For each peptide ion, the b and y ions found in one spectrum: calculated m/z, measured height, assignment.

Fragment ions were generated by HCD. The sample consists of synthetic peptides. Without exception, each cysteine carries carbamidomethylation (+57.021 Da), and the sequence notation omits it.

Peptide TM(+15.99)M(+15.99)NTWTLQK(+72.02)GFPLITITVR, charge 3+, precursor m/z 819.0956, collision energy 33
(175.119, 100) (y1)
(375.235, 43) (y3)
(456.797, 4) (y8²⁺)
(611.216, 4) (b5)
(702.451, 15) (y6)
(797.296, 4) (b6)
(815.535, 7) (y7)
(912.588, 75) (y8)
(1011.427, 4) (b8)
(1030.581, 31) (y17²⁺)
(1059.656, 4) (y9)
(1116.678, 34) (y10)
(1316.794, 8) (y11)

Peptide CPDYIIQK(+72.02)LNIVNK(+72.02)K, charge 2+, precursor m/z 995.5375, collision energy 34
(147.113, 17) (y1)
(347.229, 73) (y2)
(461.272, 100) (y3)
(560.340, 67) (y4)
(673.424, 25) (y5)
(787.467, 53) (y6)
(900.551, 48) (y7)
(1100.667, 51) (y8)
(1228.726, 37) (y9)
(1341.810, 69) (y10)
(1454.894, 21) (y11)

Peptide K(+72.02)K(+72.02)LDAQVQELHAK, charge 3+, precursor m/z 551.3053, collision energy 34
(147.113, 43) (y1)
(201.123, 9) (b2²⁺)
(218.150, 48) (y2)
(315.179, 6) (b4²⁺)
(350.697, 14) (b5²⁺)
(355.209, 56) (y3)
(401.239, 75) (b2)
(412.735, 6) (y7²⁺)
(468.293, 31) (y4)
(514.324, 35) (b3)
(597.336, 62) (y5)
(626.338, 6) (y11²⁺)
(629.350, 100) (b4)
(700.388, 56) (b5)
(725.394, 92) (y6)
(726.396, 37) (y12²⁺)
(824.462, 49) (y7)
(828.446, 68) (b6)
(927.515, 5) (b7)

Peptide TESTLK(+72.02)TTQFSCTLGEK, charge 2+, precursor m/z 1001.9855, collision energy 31
(147.113, 35) (y1)
(231.098, 100) (b2)
(276.155, 18) (y2)
(318.130, 32) (b3)
(333.177, 98) (y3)
(419.177, 40) (b4)
(446.261, 42) (y4)
(532.261, 34) (b5)
(547.309, 28) (y5)
(585.777, 1) (y10²⁺)
(605.304, 3) (b10²⁺)
(732.377, 28) (b6)
(792.901, 1) (y13²⁺)
(833.425, 12) (b7)
(835.901, 1) (b14²⁺)
(843.424, 1) (y14²⁺)
(886.940, 3) (y15²⁺)
(934.473, 2) (b8)
(1062.531, 3) (b9)
(1209.600, 8) (b10)
(1685.841, 1) (y14)

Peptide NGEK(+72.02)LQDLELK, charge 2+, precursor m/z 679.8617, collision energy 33
(147.113, 38) (y1)
(172.072, 24) (b2)
(260.197, 50) (y2)
(301.114, 28) (b3)
(389.239, 19) (y3)
(501.230, 14) (b4)
(502.324, 21) (y4)
(529.808, 7) (y8²⁺)
(614.314, 2) (b5)
(617.350, 31) (y5)
(745.409, 54) (y6)
(858.493, 100) (y7)
(1058.609, 44) (y8)
(1187.652, 25) (y9)
(1244.673, 4) (y10)

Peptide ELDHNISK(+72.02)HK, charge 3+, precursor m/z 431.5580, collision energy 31
(142.589, 3) (y2²⁺)
(147.113, 26) (y1)
(242.648, 4) (y3²⁺)
(284.172, 37) (y2)
(286.164, 18) (y4²⁺)
(305.135, 1) (b5²⁺)
(342.706, 8) (y5²⁺)
(399.727, 8) (y6²⁺)
(468.257, 46) (y7²⁺)
(484.288, 35) (y3)
(495.220, 7) (b4)
(505.251, 1) (b8²⁺)
(525.770, 52) (y8²⁺)
(571.320, 100) (y4)
(573.781, 18) (b9²⁺)
(582.312, 8) (y9²⁺)
(609.263, 8) (b5)
(684.404, 13) (y5)
(722.347, 2) (b6)
(798.447, 16) (y6)

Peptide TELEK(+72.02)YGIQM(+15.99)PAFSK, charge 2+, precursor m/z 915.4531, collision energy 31
(147.113, 100) (y1)
(231.098, 96) (b2)
(234.145, 31) (y2)
(344.182, 29) (b3)
(381.213, 26) (y3)
(452.250, 7) (y4)
(473.224, 24) (b4)
(549.303, 59) (y5)
(579.287, 3) (y10²⁺)
(641.305, 8) (b10²⁺)
(673.340, 11) (b5)
(696.339, 17) (y6)
(725.350, 7) (b12²⁺)
(800.408, 4) (y13²⁺)
(824.397, 14) (y7)
(836.404, 22) (b6)
(842.400, 17) (b14²⁺)
(994.503, 54) (y9)
(1006.509, 6) (b8)
(1134.568, 13) (b9)
(1157.566, 8) (y10)
(1281.603, 2) (b10)
(1357.682, 22) (y11)

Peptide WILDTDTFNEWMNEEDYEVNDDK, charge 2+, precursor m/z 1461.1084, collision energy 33
(147.113, 59) (y1)
(262.140, 50) (y2)
(300.171, 83) (b2)
(491.210, 98) (y4)
(590.278, 100) (y5)
(719.321, 99) (y6)

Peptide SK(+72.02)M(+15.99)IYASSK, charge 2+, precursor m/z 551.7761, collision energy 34
(147.113, 35) (y1)
(234.145, 27) (y2)
(288.155, 96) (b2)
(321.177, 50) (y3)
(392.214, 49) (y4)
(435.191, 30) (b3)
(508.260, 17) (y8²⁺)
(548.275, 9) (b4)
(555.277, 74) (y5)
(668.361, 67) (y6)
(711.338, 2) (b5)
(782.375, 2) (b6)
(815.397, 100) (y7)
(1015.513, 3) (y8)